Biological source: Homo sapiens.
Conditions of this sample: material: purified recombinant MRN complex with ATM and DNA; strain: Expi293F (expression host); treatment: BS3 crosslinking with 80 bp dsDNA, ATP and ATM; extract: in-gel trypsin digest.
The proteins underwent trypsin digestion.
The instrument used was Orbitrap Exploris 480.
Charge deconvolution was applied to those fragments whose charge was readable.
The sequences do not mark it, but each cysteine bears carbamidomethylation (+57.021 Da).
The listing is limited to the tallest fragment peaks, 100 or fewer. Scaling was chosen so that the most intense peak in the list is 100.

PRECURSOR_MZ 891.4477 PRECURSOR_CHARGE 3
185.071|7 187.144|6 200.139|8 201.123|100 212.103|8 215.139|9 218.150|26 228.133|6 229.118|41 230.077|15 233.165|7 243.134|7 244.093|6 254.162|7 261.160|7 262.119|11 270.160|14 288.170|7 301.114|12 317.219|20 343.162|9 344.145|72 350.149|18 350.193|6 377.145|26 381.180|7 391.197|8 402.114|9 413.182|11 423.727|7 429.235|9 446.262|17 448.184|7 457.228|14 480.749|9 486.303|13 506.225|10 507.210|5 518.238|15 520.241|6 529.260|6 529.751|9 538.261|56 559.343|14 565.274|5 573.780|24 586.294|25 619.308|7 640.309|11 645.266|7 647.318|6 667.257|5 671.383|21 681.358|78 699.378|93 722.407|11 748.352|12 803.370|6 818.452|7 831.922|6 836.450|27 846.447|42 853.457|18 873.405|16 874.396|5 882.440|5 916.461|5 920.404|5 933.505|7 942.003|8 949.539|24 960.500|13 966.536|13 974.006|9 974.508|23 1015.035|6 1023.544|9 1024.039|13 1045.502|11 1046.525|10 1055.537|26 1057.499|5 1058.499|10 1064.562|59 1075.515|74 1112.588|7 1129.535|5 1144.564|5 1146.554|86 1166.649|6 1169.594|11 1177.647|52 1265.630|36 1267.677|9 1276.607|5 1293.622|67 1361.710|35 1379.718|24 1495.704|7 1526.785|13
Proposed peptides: {"RPSSGTIFNDAFW[Oxidation]LDLNYLEVAK": 0.90}
PTMs: oxidation on W13
Chemical formula: C123H182N30O37
Calculated monoisotopic mass: 2671.3282 Da
Precursor error: -2.6 ppm
Protein match: Serine-protein kinase ATM (ATM, Q13315)
Taxon: Homo sapiens
Observed mass: 2671.321 Da
Stretches of unproven order: R1-P2, S3-T6, A22-K23
Fragment ions:
mz,ion
187.144,int TI-CO
200.139,y(2)-H2O
201.123,y(2)-NH3
215.139,int TI
218.150,y(2)
228.133,int LN
229.118,int LD
230.077,int ND
233.165,int IF-CO
243.134,int LE
254.162,b(2)
261.160,int IF
262.119,int FN
301.114,int NDA
317.219,y(3)
343.162,int DLN
350.149,int FW[Oxidation]
350.193,b(7) 2+
377.145,int FND
391.197,int LNY
423.727,b(8) 2+
429.235,y(4)-NH3
446.262,y(4)
448.184,int FNDA
480.749,b(9) 2+
506.225,int DLNY
520.241,int NYLE
529.260,b(10)-H2O 2+
529.751,b(10)-NH3 2+
538.261,b(10) 2+
559.343,y(5)
573.780,b(11) 2+
586.294,b(6)
647.318,b(12) 2+
671.383,a(7)
699.378,b(7)
722.407,y(6)
748.352,b(13) 2+
818.452,a(8)
836.450,y(7)
846.447,b(8)
949.539,y(8)
1057.499,b(18) 2+
1058.499,b(10)-NH3
1064.562,y(9)
1075.515,b(10)
1129.535,b(11)-NH3
1146.554,b(11)
1177.647,y(10)
1265.630,a(12)
1276.607,b(12)-NH3
1293.622,b(12)
1361.710,y(11)-H2O
1379.718,y(11)
1495.704,b(13)
1526.785,y(12)